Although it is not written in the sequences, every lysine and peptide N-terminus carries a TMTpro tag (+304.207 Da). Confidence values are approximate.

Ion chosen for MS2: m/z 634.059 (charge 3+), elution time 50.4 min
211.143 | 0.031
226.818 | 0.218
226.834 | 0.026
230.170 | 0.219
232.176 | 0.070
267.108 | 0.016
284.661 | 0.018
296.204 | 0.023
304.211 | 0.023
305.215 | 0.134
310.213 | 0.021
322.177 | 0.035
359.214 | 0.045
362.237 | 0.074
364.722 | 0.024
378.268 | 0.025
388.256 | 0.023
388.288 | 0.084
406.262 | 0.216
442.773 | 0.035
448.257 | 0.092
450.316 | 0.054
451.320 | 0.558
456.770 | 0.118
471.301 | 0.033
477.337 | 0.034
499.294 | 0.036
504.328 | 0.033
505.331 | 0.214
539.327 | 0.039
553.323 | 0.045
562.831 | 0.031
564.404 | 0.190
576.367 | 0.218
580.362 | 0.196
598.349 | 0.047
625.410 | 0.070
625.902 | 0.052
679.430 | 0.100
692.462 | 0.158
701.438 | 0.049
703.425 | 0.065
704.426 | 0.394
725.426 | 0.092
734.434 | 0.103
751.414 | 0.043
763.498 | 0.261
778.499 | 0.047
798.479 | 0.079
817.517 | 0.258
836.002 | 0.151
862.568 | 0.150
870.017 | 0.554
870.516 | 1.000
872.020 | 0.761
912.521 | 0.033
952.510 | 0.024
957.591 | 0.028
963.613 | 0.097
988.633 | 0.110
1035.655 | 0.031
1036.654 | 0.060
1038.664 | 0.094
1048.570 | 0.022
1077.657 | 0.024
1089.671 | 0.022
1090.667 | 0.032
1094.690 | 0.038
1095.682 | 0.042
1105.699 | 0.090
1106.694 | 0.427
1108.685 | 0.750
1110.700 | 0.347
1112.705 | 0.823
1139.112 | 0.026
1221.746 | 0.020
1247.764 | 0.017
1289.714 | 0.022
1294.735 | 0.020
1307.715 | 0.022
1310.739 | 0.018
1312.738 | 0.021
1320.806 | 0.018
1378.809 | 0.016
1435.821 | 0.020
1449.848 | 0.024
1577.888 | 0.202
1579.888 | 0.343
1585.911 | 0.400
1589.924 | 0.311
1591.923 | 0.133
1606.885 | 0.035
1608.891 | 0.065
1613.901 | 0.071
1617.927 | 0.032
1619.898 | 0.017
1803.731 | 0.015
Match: GHSGIRPLVVEK
Confidence: 90%
Mods: only the fixed ones
Formula: C73[13C]14H148N20[15N]4O22
Bonds covered: 8 of 11
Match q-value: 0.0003
Protein's organism: Bdellovibrio bacteriovorus
Residues the ladder does not order: S3-G4, I5-R6, P7-L8
Ion assignments:
| m/z | ion |
|---|---|
| 451.320 | y1 |
| 580.362 | y2 |
| 679.430 | y3 |
| 778.499 | y4 |
| 988.633 | y6 |
| 701.438 | y10++ |
| 362.237 | b1 |
| 499.294 | b2 |
| 322.177 | b4++ |
| 456.770 | b6++ |
| 1221.746 | b9 |
| 1320.806 | b10 |
| 1449.848 | b11 |
| 725.426 | b11++ |
| 284.661 | b3-H2O++ |
| 448.257 | b6-NH3++ |
| 553.323 | b8-NH3++ |
| 471.301 | a2 |
| 305.215 | cleaved tag |

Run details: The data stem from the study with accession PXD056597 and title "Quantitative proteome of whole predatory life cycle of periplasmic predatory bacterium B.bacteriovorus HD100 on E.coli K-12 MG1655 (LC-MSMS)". organism=Bdellovibrio bacteriovorus HD100. Proteolysis: trypsin. Note that the instrument was Orbitrap Fusion Lumos.